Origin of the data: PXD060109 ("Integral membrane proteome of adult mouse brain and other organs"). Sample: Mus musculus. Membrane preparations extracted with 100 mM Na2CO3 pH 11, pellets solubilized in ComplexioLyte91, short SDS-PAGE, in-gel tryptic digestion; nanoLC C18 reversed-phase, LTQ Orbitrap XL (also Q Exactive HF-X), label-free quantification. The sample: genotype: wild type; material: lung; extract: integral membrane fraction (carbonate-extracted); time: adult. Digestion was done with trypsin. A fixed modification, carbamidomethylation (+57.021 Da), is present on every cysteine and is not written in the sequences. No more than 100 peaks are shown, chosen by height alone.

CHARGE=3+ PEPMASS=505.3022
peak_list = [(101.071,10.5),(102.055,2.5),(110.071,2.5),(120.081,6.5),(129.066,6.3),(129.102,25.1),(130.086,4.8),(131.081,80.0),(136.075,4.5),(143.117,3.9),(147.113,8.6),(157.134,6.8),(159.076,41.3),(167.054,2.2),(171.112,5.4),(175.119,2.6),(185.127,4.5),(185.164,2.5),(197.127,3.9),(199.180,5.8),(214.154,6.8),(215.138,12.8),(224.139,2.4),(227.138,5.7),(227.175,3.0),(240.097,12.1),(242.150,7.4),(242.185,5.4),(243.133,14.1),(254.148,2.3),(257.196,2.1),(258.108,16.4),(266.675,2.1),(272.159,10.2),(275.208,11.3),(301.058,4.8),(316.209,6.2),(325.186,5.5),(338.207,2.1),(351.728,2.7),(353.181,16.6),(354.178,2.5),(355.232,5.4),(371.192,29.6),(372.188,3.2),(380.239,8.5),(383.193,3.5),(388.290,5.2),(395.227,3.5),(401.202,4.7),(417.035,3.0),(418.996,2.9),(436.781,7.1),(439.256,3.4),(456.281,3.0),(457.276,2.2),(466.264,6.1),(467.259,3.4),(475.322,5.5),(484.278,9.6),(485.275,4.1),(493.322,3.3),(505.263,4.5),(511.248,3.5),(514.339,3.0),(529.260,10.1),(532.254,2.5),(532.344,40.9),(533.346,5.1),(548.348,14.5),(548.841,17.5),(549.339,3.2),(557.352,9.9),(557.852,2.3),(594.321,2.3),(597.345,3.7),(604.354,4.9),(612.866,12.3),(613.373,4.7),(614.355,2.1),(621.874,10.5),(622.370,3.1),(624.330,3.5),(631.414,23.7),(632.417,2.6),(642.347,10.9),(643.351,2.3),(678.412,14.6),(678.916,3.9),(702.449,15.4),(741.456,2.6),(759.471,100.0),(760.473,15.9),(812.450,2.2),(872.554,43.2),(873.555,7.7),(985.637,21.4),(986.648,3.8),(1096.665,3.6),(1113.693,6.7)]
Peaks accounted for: 759.471 y8 | 131.081 a2 | 872.554 y9 | 159.076 b2 | 532.344 y5 | 371.192 internal LEQ | 129.102 y1-18 | 631.414 y6 | 985.637 y10 | 548.841 y11-17(2+) | 353.181 internal LEQ-18 | 258.108 internal EQ | 760.473 y8 iso1 | 702.449 y7 | 678.412 y13(2+) | 548.348 y11-18(2+) | 243.133 internal LE | 215.138 internal LE-28 | 612.866 y12-18(2+) | 240.097 internal EQ-18 | 275.208 y2 | 642.347 b6 | 101.071 immonium Q | 621.874 y12(2+) | 272.159 b3 | 529.260 b5 | 557.352 y11(2+) | 484.278 internal LEQL | 147.113 y1 | 380.239 y8(2+) | 873.555 y9 iso1 | 242.150 internal QL | 436.781 y9(2+) | 214.154 internal QL-28 | 157.134 internal AL-28 | 1113.693 y11 | 129.066 internal GA | 316.209 y6(2+) | 199.180 internal LL-28 | 475.322 y4 | 171.112 internal LG | 355.232 internal QLL | 242.185 internal LK | 388.290 y3 | 533.346 y5 iso1 | 130.086 y1-17 | 401.202 b4 | 613.373 y12-18(2+) iso1 | 185.127 internal AL | 678.916 y13(2+) iso1 | 143.117 internal LG-28 | 986.648 y10 iso1 | 1096.665 y11-17 | 383.193 b4-18 | 511.248 b5-18 | 624.330 b6-18 | 493.322 y10(2+) | 549.339 y11-17(2+) iso1 | 622.370 y12(2+) iso1 | 227.175 internal LL | 351.728 y7(2+) | 632.417 y6 iso1 | 741.456 y8-18 | 102.055 immonium E | 254.148 b3-18 | 557.852 y11(2+) iso1 | 643.351 b6 iso1 | 812.450 b8 | 257.196 y2-18 | 266.675 y5(2+)
Ranked matches:
* SALEQLLGAVGSLKK | firm, 99%
Modified residues: none
Elemental formula: C67H120N18O21
Theoretical neutral mass: 1512.8875 Da
Mass error: -1.8 ppm
Matched intensity: 89%
Bond coverage: 13 of 14
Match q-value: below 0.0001
Source protein: Transmembrane protein 176B (Tmem176b, Q9R1Q6)
Organism: Mus musculus
Residues the ladder does not order: S1-A2